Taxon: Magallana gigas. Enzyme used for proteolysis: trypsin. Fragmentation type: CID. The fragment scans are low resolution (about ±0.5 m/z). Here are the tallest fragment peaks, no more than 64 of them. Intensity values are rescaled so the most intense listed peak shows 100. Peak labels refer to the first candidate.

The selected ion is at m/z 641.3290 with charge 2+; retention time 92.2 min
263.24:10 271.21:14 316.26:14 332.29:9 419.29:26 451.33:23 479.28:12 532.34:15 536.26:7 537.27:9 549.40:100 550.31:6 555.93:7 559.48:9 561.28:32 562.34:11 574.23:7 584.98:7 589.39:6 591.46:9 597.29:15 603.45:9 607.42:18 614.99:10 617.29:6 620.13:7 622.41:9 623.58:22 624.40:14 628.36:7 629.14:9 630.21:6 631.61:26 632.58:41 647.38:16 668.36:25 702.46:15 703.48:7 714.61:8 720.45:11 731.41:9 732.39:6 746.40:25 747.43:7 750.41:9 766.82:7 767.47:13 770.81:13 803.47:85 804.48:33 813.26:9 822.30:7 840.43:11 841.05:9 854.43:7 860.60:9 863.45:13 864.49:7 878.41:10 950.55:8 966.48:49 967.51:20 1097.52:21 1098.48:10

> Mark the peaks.
332.29 y3 +NAK, 419.29 y4 +S, 532.34 y5 +L, 647.38 y6 +D, 746.40 y7 +V, 803.47 y8 +G, 966.48 y9 +Y, 1097.52 y10 +M, 549.40 y10²⁺, 584.98 y11²⁺ +A, 316.26 b3 +LAM, 479.28 b4 +Y, 536.26 b5 +G, 750.41 b7 +VD, 863.45 b8 +L, 950.55 b9 +S, 617.29 b6-H2O, 451.33 a4, 632.58 prec-H2O²⁺, 747.43 y7+i, 804.48 y8+i, 864.49 b8+i, 967.51 y9+i, 1098.48 y10+i

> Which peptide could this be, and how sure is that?
LAMYGVDLSNAK - confident